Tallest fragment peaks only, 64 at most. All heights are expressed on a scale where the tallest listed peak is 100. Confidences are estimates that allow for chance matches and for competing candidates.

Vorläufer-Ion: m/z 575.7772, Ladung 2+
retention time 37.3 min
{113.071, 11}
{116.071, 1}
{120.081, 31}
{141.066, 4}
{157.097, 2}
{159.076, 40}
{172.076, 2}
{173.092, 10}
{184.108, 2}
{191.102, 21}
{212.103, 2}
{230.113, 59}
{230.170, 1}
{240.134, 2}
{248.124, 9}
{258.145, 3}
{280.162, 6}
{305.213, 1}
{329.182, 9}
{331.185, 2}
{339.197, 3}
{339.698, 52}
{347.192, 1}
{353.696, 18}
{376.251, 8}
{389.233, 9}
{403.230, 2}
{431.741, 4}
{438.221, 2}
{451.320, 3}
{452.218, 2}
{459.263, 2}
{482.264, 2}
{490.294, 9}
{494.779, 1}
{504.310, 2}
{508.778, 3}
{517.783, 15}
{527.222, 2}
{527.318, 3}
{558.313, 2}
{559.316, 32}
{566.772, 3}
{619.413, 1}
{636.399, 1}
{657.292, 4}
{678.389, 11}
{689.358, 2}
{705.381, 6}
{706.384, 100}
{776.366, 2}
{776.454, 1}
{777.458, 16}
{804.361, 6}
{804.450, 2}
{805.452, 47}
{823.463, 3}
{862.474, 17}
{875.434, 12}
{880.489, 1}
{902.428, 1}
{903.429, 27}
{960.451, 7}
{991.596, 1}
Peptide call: [TMTpro]-ANS[Phospho]FVGTA [0.99]
Modifications: a TMTpro tag on the N-terminus and phosphorylation on S3
Precursor mass error: +0.6 ppm
Explained intensity: 70%
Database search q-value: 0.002
Neutral mass: 1149.540 Da
Cleavage: one end was not made by the enzyme
Order not shown by the fragments: T7-A8
Fragment assignments:
191.102  y2
248.124  y3
347.192  y4
376.251  b1
490.294  b2
657.292  b3
804.361  b4
903.429  b5
960.451  b6
173.092  y2-H2O
230.113  y3-H2O
329.182  y4-H2O
559.316  b3-H3PO4
706.384  b4-H3PO4
805.452  b5-H3PO4
862.474  b6-H3PO4
776.366  a4
875.434  a5
566.772  prec-H2O 2+
141.066  internal-GT-H2O
157.097  internal-VG
159.076  internal-GT
240.134  internal-VGT-H2O
258.145  internal-VGT
120.081  F immonium
305.213  tag ion

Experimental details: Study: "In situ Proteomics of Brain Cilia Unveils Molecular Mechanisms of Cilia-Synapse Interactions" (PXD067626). Biological source: Mus musculus. The sample: extract: streptavidin-enriched biotinylated proteins. The protease here was trypsin. Ion dissociation was performed by HCD.